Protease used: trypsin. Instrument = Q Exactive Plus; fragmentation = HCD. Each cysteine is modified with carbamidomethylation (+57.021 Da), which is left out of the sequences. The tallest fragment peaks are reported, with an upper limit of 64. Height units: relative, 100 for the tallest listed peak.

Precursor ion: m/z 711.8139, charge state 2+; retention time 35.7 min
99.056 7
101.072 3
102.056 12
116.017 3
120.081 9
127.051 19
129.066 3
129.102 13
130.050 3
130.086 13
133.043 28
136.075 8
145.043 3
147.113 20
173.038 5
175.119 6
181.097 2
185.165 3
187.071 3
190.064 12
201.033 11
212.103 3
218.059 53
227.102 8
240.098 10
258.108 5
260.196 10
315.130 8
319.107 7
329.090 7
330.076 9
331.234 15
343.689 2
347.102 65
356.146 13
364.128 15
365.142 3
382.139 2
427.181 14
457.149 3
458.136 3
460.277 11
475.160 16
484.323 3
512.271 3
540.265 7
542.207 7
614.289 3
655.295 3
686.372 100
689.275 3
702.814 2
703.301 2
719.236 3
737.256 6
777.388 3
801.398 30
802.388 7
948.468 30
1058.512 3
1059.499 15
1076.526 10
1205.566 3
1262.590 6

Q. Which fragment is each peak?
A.
* 686.372 = y6
* 347.102 = b3
* 218.059 = b2
* 801.398 = y7
* 948.468 = y8
* 133.043 = a1
* 147.113 = y1
* 475.160 = b4
* 1059.499 = y9-NH3
* 331.234 = y3
* 427.181 = int. PEEA
* 130.086 = y1-NH3
* 356.146 = int. PEE
* 129.102 = y1-H2O
* 102.056 = Imm-E
* 190.064 = a2
* 460.277 = y4
* 1076.526 = y9
* 240.098 = int. EQ-H2O
* 260.196 = y2
* 120.081 = Imm-F
* 227.102 = int. PE
* 315.130 = int. GEQ
* 329.090 = b3-H2O
* 540.265 = int. PEEAL
* 319.107 = a3
* 737.256 = b6
* 1262.590 = y11
* 258.108 = int. EQ
* 101.072 = Imm-Q
* 187.071 = int. GE
* 458.136 = b4-NH3
* 1058.512 = y9-H2O
* 457.149 = b4-H2O
* 1205.566 = y10
* 703.301 = precursor-NH3²⁺
* 343.689 = y6²⁺
* 702.814 = precursor-H2O²⁺

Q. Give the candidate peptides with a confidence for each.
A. CGEQFDPEEALK, probability 99%

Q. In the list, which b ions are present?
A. b2, b3, b4 and b6.

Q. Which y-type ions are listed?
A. y1, y2, y3, y4, y6, y7, y8, y9, y10 and y11.